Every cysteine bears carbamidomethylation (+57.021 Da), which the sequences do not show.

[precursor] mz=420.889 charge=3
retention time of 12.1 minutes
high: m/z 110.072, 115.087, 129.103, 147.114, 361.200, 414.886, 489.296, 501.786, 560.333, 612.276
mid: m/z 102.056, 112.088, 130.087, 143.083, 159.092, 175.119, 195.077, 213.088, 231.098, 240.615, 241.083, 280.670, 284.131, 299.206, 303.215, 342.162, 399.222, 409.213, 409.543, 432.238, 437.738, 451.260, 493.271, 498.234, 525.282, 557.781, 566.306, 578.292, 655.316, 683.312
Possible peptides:
* EETRNAAWRK (0.99)
PTMs: none | Molecular formula: C53H85N19O17 | Intensity explained: 71% | Backbone bonds with an ion: 7 of 9 | Source protein: Protein NipSnap homolog 1 (NIPSNAP1, Q9BPW8) | Location: 244-253 | Residues the ladder does not order: R4-A6
Fragment annotation:
a1 102.056
imm R-NH3 112.088
AA-CO internal 115.087
y1-H2O 129.103
y1-NH3 130.087
AA internal 143.083
y1 147.114
imm W 159.092
a2 231.098
b2-H2O 241.083
y4^2 280.670
y2 303.215
b6-H2O^2 342.162
p-H2O^3 414.886
y7^2 451.260
y3 489.296
y8-NH3^2 493.271
b4-H2O 498.234
y8^2 501.786
b9^2 557.781
y4 560.333
y9^2 566.306
b5-H2O 612.276
b6-H2O 683.312

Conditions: The biological source of the sample is Homo sapiens. Experimental condition: method: Q Exactive, LC-MS/MS. Protease: trypsin. Fragmentation by HCD.